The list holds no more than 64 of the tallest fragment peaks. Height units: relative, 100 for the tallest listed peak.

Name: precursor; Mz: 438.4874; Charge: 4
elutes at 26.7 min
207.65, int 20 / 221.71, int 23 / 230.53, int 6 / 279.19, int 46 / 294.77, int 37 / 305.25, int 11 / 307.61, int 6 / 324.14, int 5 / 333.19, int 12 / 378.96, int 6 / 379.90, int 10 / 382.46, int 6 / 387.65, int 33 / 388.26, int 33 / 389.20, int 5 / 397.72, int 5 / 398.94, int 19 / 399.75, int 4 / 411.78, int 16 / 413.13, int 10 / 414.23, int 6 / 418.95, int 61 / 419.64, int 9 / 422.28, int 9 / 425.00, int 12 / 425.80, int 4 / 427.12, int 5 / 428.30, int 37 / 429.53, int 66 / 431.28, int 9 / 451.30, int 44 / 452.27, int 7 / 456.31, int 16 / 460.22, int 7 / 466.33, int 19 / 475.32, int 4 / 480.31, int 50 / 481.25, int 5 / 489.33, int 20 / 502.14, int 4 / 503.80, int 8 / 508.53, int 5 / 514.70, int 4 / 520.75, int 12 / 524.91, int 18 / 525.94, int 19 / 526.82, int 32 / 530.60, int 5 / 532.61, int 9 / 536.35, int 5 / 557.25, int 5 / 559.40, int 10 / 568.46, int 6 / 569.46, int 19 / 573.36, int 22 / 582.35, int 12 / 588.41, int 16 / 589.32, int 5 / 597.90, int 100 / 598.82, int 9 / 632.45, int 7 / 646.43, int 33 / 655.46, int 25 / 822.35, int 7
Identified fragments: b1^2 at 221.71; b2^2 at 279.19; y2^2 at 294.77; y3^2 at 387.65; b5-H2O^2 at 411.78; y1 at 451.30; y1 iso1 at 452.27; y4^2 at 456.31; b6-H2O^2 at 480.31; b6^2 at 489.33; y5^2 at 520.75; b2 at 557.25; y6^2 at 569.46; b7-H2O^2 at 573.36; b7^2 at 582.35; y2 at 588.41; y2 iso1 at 589.32; y7^2 at 597.90; y8^2 at 655.46
Peptide: [TMTpro]-HN[Deamidated]GPEHWHK[TMTpro]
Confidence: 0.99
Next best: none
Formula: C67[13C]14H117N19[15N]4O20; Precursor mass error: +0.5 ppm; Bonds covered: 8 of 8; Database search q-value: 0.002; Order not shown by the fragments: none

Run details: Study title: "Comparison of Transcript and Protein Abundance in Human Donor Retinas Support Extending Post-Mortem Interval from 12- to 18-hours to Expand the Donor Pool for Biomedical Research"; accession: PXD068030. Species sampled: Homo sapiens. Sample details: material: retina (macular punch inferior to fovea); mixed in multiplex: post-mortem interval 12 h and 18 h, 7 donors; fraction: high pH fraction 24% acetonitrile. The sample was digested using trypsin. The fragmentation method was CID, and the measurements were made on Orbitrap Eclipse. Low-resolution MS/MS; allow 0.5 m/z on fragment masses.